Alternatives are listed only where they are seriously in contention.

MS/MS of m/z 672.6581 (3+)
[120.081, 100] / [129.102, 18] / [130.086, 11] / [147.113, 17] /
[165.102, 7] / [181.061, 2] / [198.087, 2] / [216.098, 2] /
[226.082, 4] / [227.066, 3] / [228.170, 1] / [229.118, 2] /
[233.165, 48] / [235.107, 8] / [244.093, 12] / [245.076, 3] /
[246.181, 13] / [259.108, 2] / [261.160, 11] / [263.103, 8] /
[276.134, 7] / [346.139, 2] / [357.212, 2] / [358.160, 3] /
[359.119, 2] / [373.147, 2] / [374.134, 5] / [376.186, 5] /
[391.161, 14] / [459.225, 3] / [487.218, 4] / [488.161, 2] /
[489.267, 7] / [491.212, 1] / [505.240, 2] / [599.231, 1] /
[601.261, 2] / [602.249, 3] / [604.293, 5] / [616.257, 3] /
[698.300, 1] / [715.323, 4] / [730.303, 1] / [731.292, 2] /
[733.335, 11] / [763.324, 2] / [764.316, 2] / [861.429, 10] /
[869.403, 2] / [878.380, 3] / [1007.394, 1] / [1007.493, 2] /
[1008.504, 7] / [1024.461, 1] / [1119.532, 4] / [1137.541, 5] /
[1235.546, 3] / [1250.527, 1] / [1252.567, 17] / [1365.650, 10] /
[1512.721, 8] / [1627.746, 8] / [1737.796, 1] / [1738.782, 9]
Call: LFQDFLDEFKEDNEVK (prob. 0.99)
Molecular formula: C92H134N20O31
Monoisotopic mass: 2014.9524 Da
Bond coverage: 13 of 15
Protein match: DNA replication licensing factor MCM6 (LOC118270792, A0A2H1VSP1)
Species: Spodoptera frugiperda
Neutral mass: 2014.952 Da
Residues the ladder does not order: L1-F2, N13-E14
Explained peaks: imm(F) 120.081, y1-H2O+ 129.102, y1-NH3+ 130.086, y1+ 147.113, int. QD-CO 216.098, int. DE-H2O 227.066, y2-H2O+ 228.170, int. LD 229.118, a2+ 233.165, int. DF-CO 235.107, int. QD 244.093, int. DE 245.076, y2+ 246.181, b2+ 261.160, int. DF 263.103, int. FQ 276.134, y3-H2O+ 357.212, int. LDE 358.160, int. EDN 359.119, int. DFL 376.186, int. FQD 391.161, b4-NH3+ 487.218, int. EDNE 488.161, y4+ 489.267, int. DFLD 491.212, y5+ 604.293, y6-H2O+ 715.323, y6+ 733.335, y7+ 861.429, y14-H2O++ 869.403, y8+ 1008.504, y9-H2O+ 1119.532, y9+ 1137.541, y10-NH3+ 1235.546, y10+ 1252.567, y11+ 1365.650, y12+ 1512.721, y13+ 1627.746, y14-H2O+ 1737.796, y14-NH3+ 1738.782

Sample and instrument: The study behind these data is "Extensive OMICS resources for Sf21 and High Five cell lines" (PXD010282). Species listed for the study: Spodoptera frugiperda and Trichoplusia ni. Experimental condition: strain: Sf21; material: cells; extract: tryptic peptides, high pH reversed-phase prefractionated; method: MaxQuant Andromeda peak list, HCD FTMS. Protease: trypsin. The peak lists were processed by MaxQuant, which moves fragments of known charge to their 1+ m/z.